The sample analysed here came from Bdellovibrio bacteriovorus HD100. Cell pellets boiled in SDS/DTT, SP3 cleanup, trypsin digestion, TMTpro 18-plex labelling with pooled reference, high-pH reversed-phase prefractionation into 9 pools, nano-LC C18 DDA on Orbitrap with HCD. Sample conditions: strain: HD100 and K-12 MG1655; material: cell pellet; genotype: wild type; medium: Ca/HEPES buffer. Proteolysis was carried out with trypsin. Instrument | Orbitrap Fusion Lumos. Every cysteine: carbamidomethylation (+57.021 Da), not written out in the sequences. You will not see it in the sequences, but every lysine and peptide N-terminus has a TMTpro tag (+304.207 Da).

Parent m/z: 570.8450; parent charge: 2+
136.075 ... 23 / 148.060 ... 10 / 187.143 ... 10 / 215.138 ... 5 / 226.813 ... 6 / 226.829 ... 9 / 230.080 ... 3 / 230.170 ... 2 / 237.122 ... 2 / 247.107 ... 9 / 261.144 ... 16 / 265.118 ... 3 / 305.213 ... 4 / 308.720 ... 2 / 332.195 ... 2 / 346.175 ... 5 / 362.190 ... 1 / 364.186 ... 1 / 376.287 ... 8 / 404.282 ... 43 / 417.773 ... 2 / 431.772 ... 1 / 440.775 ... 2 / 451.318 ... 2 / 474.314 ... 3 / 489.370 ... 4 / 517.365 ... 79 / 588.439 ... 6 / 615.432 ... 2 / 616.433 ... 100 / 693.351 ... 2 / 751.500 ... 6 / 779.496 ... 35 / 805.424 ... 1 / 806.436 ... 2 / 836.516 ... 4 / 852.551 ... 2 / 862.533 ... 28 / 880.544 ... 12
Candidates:
* VIVYTLE - 99%
Molecular formula: C48[13C]7H90N8[15N]2O15 | Monoisotopic mass: 1139.6763 Da | Matched intensity: 90% | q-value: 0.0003 | Protein match: Uncharacterized protein (Bd0647, Q6MQ38) | Taxon: Bdellovibrio bacteriovorus | Residues the ladder does not order: none
Annotation: Imm-Y 136.08; y1 148.06; int(TL-CO) 187.14; int(TL) 215.14; int(YT-CO) 237.12; int(YT-H2O) 247.11; y2 261.14; int(YT) 265.12; whole tag 305.21; int(VYT-H2O) 346.18; y3 362.19; int(VYT) 364.19; a1 376.29; b1 404.28; a2 489.37; b2 517.37; a3 588.44; b3 616.43; a4 751.50; b4 779.50; a5 852.55; b5-H2O 862.53; b5 880.54